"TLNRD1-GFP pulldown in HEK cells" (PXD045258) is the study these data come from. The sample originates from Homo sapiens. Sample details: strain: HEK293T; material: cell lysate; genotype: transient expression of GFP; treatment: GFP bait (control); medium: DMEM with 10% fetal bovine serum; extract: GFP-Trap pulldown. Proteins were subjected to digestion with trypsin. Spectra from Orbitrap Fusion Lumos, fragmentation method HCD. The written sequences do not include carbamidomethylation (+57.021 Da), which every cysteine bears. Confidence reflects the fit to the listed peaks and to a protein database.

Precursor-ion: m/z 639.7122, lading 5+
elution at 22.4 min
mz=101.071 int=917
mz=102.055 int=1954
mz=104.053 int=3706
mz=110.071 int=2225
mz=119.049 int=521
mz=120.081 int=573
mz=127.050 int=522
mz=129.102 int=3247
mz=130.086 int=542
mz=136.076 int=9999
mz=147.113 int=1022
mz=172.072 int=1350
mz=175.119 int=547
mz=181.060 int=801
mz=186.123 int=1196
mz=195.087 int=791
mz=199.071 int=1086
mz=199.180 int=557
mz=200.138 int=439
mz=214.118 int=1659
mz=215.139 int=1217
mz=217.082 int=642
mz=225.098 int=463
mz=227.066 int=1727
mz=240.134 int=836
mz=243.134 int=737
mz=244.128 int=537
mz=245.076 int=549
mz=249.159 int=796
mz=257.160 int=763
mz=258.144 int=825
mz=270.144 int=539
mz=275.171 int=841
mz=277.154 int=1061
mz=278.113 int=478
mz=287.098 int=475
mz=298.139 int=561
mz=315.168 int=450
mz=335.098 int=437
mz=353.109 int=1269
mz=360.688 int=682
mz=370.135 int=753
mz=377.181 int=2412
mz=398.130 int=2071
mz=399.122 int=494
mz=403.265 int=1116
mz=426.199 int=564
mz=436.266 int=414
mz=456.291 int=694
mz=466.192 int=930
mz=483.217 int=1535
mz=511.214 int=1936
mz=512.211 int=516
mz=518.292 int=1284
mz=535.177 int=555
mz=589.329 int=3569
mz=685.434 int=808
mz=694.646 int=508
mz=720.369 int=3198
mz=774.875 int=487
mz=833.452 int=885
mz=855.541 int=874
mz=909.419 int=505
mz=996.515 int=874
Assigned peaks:
147.113	y1
275.171	y2
403.265	y3
518.292	y4
589.329	y5
720.369	y6
360.688	y6^2
833.452	y7
996.515	y8
774.875	y13^2
245.076	b2
129.102	y1-18
130.086	y1-17
257.160	y2-18
258.144	y2-17
227.066	b2-18
398.130	b4-18
511.214	b5-18
102.055	a1
217.082	a2
172.072	GN internal
186.123	NV-28 internal
195.087	GH internal
214.118	NV internal
215.139	LE-28 internal
225.098	SH internal
243.134	LE internal
244.128	DK internal
249.159	YI-28 internal
277.154	YI internal
278.113	YN internal
287.098	DGN internal
315.168	ADK internal
377.181	NVY internal
436.266	LGHK internal
101.071	imm(Q)
104.053	imm(M)
110.071	imm(H)
136.076	imm(Y)
Candidate peptides:
#1 EDGNILGHKLEYNYN(deam)SHNVYIMADKQK - 35%
#2 EDGNILGHKLEYNYNSHN(deam)VYIMADKQK - 35%
#3 EDGNILGHKLEYNYNSHNVYIMADKQK at M+1 - 10%
#4 EDGNILGHKLEYN(deam)YNSHNVYIMADKQK - 5%
Protein match: Green fluorescent protein (GFP, P42212)
Residues: 132-158
Protein's organism: Aequorea victoria
Observed mass: 3193.525 Da